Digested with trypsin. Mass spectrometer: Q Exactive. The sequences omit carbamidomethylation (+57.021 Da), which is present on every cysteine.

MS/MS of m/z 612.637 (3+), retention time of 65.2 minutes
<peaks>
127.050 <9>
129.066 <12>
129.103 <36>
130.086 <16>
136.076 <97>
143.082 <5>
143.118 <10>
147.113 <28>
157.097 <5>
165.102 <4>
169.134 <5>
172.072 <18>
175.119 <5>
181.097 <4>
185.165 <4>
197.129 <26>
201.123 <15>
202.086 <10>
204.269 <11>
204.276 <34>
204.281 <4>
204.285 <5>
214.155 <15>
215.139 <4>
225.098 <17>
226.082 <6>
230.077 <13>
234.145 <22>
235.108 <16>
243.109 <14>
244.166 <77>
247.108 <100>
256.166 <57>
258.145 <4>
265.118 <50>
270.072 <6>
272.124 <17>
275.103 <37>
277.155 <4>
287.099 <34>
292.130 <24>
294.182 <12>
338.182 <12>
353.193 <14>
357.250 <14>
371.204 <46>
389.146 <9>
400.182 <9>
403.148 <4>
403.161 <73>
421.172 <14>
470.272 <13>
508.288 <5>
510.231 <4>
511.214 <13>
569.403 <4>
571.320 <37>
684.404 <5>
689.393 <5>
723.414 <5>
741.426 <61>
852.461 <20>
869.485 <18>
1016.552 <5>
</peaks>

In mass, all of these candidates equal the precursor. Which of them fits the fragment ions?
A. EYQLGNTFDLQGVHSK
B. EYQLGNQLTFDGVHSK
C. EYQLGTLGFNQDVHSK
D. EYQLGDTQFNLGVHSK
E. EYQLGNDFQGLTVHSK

E, that is, EYQLGNDFQGLTVHSK. Match counts for b and y ions: 5 for A, 5 for B, 5 for C, 5 for D and 10 for E.

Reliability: secure
Marked peaks: 129.103 (y1-H2O), 130.086 (y1-NH3), 136.076 (imm. Y), 147.113 (y1), 172.072 (internal GN), 197.129 (internal LT-H2O), 201.123 (internal TV), 215.139 (internal LT), 225.098 (internal HS), 230.077 (internal ND), 234.145 (y2), 265.118 (a2), 275.103 (b2-H2O), 277.155 (y5-H2O++), 287.099 (internal GND), 292.130 (internal YQ), 338.182 (internal TVH), 353.193 (y3-H2O), 371.204 (y3), 400.182 (internal LGND), 403.161 (b3-H2O), 421.172 (b3), 470.272 (y4), 571.320 (y5), 684.404 (y6), 723.414 (y7-H2O), 741.426 (y7), 852.461 (y8-NH3), 869.485 (y8), 1016.552 (y9)